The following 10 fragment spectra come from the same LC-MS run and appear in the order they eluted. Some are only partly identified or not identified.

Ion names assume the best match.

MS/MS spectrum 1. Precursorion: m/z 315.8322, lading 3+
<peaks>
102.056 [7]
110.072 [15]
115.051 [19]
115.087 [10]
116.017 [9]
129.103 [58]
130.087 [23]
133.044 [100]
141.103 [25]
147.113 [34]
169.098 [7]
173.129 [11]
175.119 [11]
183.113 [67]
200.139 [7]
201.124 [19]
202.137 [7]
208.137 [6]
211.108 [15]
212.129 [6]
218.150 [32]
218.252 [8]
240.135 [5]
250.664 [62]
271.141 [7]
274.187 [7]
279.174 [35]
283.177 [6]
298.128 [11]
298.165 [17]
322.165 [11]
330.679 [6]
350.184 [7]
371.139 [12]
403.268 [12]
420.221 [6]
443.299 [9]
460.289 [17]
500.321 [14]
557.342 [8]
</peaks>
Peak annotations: 147.113 [y1 +K]; 218.150 [y2 +A]; 460.289 [y3 +K(gg)]; 557.342 [y4 +P]; 279.174 [y4^2]; 129.103 [y1-H2O]; 130.087 [y1-NH3]; 200.139 [y2-H2O]; 211.108 [b2-H2O]; 371.139 [b3-H2O]; 102.056 [a1]; 201.124 [a2]; 133.044 [imm C(cam)]
Suggested sequence: EVC(cam)PK(gg)AK
How sure: 0.90
Mods: carbamidomethylation on C3 and a diglycine remnant of ubiquitin on K5
Share of listed intensity explained: 49%
Observed mass: 944.475 Da
Order not shown by the fragments: E1-C3

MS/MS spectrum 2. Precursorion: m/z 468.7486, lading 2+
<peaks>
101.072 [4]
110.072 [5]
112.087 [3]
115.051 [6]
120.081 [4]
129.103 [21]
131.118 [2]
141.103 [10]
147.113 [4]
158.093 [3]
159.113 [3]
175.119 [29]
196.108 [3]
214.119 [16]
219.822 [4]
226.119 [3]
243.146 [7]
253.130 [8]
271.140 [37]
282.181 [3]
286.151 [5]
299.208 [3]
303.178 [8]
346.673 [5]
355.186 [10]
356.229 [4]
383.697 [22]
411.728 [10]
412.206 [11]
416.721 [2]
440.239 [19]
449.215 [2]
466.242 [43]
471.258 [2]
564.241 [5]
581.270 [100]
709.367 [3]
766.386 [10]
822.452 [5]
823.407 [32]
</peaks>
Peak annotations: 175.119 [y1 +R]; 581.270 [y5]; 823.407 [y6 +K(gg)]; 412.206 [y6^2]; 356.229 [b2 +LK(gg)]; 158.093 [y1-NH3]; 564.241 [y5-NH3]; 112.087 [imm R-NH3]
Suggested sequence: LK(gg)EGGYR
How sure: 0.40
Observed mass: 935.483 Da

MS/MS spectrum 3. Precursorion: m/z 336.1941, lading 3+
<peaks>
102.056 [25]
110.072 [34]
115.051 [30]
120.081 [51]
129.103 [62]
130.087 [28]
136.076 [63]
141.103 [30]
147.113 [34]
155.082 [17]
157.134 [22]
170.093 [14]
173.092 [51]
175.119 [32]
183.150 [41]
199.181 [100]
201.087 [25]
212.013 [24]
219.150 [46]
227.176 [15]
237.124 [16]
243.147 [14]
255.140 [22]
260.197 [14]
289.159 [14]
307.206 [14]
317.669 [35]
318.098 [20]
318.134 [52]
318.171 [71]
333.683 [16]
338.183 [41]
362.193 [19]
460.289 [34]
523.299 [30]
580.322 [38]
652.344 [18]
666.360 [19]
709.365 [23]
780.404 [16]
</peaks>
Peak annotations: nothing assigned
Suggested sequence: none found
Observed mass: 1005.560 Da

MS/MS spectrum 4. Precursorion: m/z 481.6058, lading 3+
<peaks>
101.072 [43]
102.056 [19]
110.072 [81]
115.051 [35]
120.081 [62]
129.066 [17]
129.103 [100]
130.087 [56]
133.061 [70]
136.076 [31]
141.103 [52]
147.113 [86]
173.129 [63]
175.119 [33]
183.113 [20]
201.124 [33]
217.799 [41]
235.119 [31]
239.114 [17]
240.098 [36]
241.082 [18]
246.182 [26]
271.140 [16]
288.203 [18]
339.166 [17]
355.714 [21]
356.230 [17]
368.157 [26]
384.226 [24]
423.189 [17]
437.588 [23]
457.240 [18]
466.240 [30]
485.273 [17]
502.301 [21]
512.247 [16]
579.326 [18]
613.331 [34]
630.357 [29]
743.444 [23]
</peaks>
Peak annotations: 147.113 [y1 +K]; 246.182 [y2 +V]; 502.301 [y4 +QQ]; 630.357 [y5 +Q]; 743.444 [y6 +L]; 129.103 [y1-H2O]; 130.087 [y1-NH3]; 356.230 [y3-H2O]; 485.273 [y4-NH3]; 613.331 [y5-NH3]; 240.098 [b2-H2O]; 241.082 [b2-NH3]; 339.166 [b3-H2O]; 101.072 [a1]; 102.056 [imm E]
Suggested sequence: QEVTK(gg)LQQQVK
How sure: 0.95
Mods: a diglycine remnant of ubiquitin on K5
Share of listed intensity explained: 40%
Observed mass: 1441.796 Da
Order not shown by the fragments: Q1-K5

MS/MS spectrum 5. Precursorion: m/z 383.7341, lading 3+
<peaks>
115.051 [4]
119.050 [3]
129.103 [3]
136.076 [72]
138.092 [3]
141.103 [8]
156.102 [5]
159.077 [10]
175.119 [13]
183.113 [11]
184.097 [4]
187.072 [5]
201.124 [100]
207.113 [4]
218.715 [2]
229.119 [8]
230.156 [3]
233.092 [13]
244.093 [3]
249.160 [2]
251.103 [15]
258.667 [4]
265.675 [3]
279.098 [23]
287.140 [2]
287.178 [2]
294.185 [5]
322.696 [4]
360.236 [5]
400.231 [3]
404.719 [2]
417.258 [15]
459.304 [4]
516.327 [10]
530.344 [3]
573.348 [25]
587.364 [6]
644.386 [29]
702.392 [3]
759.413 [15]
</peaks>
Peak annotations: nothing assigned
Suggested sequence: unassigned
Observed mass: 1148.180 Da

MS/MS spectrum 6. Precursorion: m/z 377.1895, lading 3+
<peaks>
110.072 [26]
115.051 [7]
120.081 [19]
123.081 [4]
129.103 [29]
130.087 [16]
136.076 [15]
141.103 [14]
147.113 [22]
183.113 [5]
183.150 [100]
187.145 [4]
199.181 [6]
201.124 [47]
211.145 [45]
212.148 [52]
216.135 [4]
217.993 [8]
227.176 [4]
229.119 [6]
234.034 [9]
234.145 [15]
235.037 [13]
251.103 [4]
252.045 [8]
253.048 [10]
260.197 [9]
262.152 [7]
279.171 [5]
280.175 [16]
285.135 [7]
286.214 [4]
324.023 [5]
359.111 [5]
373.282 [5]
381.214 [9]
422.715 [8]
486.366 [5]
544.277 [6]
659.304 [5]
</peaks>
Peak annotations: 147.113 [y1 +K]; 234.145 [y2 +S]; 381.214 [y3 +F]; 544.277 [y4 +Y]; 659.304 [y5 +D]; 229.119 [b2 +DL]; 129.103 [y1-H2O]; 130.087 [y1-NH3]; 216.135 [y2-H2O]; 285.135 [b4-NH3^2]; 201.124 [a2]; 120.081 [imm F]; 136.076 [imm Y]
Suggested sequence: DLK(gg)DYFSK
How sure: 0.98
Mods: a diglycine remnant of ubiquitin on K3
Share of listed intensity explained: 34%
Observed mass: 1128.547 Da
Order not shown by the fragments: D1-L2

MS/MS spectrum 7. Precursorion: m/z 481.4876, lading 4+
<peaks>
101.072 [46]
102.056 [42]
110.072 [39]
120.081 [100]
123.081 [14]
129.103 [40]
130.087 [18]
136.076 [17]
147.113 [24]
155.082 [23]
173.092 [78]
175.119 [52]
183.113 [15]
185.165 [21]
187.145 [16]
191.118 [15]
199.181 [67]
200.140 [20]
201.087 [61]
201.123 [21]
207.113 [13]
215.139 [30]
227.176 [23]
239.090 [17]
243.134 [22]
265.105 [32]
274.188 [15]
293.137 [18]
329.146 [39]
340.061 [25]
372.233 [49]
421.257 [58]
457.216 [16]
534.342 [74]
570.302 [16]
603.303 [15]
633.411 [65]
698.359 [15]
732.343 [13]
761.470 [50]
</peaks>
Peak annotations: 175.119 [y1 +R]; 603.303 [y4 +HYQ]; 732.343 [y5 +E]; 243.134 [b2 +LE]; 215.139 [a2]; 101.072 [imm Q]; 102.056 [imm E]; 110.072 [imm H]; 120.081 [imm F]; 136.076 [imm Y]
Suggested sequence: LEESFETLK(gg)EHYQR
How sure: 0.65
Observed mass: 1921.921 Da

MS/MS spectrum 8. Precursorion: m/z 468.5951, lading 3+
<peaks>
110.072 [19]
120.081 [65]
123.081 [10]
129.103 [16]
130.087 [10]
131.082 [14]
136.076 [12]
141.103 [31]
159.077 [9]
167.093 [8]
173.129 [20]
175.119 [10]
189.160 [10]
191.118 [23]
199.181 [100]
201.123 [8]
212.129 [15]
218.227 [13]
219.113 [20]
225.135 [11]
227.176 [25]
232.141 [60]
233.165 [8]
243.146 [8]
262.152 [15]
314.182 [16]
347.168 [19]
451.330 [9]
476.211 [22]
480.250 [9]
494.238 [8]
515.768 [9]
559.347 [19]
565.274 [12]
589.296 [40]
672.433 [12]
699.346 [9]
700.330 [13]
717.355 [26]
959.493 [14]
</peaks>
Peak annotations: nothing assigned
Suggested sequence: no reliable match
Observed mass: 1402.763 Da

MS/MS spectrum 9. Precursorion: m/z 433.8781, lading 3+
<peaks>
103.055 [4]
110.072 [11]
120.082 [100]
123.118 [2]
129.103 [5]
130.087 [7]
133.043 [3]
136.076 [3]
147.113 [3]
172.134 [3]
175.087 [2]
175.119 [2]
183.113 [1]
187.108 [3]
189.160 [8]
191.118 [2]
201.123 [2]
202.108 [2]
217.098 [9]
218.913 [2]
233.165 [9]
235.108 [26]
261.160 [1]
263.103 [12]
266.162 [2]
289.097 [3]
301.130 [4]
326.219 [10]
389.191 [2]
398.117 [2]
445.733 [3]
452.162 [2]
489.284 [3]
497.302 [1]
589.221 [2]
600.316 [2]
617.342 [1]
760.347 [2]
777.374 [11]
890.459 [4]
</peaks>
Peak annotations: nothing assigned
Suggested sequence: no peptide assigned
Observed mass: 1298.612 Da

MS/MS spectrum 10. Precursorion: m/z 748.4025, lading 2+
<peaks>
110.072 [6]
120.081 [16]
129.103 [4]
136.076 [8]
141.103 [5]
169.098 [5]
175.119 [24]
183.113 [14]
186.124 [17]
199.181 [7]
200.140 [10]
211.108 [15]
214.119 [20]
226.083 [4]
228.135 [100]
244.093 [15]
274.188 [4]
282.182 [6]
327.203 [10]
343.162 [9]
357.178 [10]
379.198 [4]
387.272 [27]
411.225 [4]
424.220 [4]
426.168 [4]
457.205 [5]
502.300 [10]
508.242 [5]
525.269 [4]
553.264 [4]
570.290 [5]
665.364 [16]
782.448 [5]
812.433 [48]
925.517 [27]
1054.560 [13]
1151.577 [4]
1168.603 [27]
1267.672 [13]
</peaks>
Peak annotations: nothing assigned
Suggested sequence: not identified
Observed mass: 1494.790 Da

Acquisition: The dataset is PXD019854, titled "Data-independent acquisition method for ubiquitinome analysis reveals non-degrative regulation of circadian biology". The sample was taken from Homo sapiens. Lysis in SDC buffer, reduction/alkylation, trypsin/LysC digestion; basic reversed-phase fractionation into 96 fractions concatenated into pools; K-ε-GG antibody diGly enrichment; nanoLC (50 cm C18) on Q Exactive HF-X, DDA Top12 HCD for library. Conditions of this sample: strain: U2OS; material: cells; treatment: MG132 (proteasome inhibitor); dose: 10 µM; time: 4 h; medium: DMEM with 10% fetal bovine serum; extract: diGly (K-ε-GG) antibody enrichment; fraction: pool P1. Enzymatic digestion was performed using trypsin. Fragmentation type: HCD.